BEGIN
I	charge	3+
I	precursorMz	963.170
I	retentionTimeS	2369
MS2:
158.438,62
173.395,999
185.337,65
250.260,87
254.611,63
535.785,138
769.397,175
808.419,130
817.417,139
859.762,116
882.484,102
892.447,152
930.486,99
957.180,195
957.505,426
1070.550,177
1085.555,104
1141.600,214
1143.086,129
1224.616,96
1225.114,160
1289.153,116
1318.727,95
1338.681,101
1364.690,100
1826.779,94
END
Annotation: 535.785 y10^2, 769.397 y7, 808.419 b16-18^2, 817.417 b16^2, 882.484 y8, 957.505 prec-17^3, 1141.600 y11, 1143.086 y22^2, 1224.616 y23^2, 1225.114 y23^2+i
Candidates, best first:
  VLVGAYDHTIATGSFTLASTLHETVAGR	very likely
Monoisotopic mass: 2886.4876 Da; Matched intensity: 39%; Bonds covered: 7 of 27; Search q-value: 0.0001; Neutral mass: 2886.488 Da; Order taken from the database: V1-A5, D7-T16, S19-T20, H22-R28

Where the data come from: The biological source of the sample is Ferrimicrobium acidiphilum DSM 19497. The sample: run type: fraction series; strain: DSM 19497; material: cells; fraction: basic reverse phase fraction 04. Digestion enzyme: trypsin. Fragmentation: HCD; instrument: Orbitrap Fusion.